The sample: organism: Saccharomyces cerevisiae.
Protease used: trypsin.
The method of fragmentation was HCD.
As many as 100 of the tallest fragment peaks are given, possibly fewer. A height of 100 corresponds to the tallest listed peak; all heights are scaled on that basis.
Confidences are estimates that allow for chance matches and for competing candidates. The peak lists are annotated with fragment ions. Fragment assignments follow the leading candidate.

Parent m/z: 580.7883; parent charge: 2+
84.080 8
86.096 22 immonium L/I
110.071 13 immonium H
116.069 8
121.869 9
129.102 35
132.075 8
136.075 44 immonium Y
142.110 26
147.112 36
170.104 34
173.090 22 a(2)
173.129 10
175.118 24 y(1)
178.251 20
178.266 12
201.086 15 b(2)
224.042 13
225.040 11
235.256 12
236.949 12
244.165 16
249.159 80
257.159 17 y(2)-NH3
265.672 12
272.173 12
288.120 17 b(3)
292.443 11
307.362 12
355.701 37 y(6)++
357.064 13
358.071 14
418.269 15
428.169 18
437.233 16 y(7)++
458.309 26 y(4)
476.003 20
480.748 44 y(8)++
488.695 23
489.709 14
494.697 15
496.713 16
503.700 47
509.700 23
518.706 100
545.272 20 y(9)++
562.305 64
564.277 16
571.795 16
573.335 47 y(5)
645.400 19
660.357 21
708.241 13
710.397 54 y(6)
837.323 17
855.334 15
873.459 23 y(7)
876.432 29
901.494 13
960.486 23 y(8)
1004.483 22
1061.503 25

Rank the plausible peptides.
{"AESYHDLAVR": "secure"}

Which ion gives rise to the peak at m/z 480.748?
m/z 480.748 is due to y(8)++, that is, the last 8 residues (SYHDLAVR), charge 2+.